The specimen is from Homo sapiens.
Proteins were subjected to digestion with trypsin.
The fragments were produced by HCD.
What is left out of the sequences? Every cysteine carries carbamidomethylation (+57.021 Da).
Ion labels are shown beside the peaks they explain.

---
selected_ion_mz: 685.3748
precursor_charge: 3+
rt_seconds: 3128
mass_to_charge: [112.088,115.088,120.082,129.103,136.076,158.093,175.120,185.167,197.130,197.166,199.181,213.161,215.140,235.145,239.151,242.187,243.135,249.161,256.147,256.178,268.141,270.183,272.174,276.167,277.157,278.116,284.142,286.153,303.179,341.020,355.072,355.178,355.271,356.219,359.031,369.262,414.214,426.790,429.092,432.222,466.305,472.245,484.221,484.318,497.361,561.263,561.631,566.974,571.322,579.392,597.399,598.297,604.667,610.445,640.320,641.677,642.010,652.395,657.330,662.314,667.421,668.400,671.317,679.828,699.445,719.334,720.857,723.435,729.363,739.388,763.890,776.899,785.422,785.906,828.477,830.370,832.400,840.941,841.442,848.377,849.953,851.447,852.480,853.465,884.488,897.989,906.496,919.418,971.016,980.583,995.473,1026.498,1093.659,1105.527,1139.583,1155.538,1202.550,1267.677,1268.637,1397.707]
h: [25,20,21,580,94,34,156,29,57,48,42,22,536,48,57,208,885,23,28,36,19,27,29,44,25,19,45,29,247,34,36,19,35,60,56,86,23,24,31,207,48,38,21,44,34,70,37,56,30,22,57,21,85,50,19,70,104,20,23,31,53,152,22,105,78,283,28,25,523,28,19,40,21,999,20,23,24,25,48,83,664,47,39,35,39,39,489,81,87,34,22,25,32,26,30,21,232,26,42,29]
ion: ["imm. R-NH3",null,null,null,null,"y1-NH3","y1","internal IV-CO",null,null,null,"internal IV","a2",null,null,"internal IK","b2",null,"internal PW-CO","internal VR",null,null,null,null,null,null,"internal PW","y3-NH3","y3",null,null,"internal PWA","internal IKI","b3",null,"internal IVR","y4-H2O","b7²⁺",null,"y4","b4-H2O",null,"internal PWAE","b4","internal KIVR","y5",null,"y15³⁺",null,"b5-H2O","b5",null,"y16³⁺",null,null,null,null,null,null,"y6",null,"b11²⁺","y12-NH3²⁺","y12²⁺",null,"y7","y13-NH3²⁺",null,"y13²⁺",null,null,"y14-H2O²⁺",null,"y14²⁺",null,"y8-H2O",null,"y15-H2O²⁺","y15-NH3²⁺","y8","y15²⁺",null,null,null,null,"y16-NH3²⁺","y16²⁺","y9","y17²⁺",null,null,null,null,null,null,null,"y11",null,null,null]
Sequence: IEIKIVRPWAEGTEEGAR 0.99
Matched intensity: 74%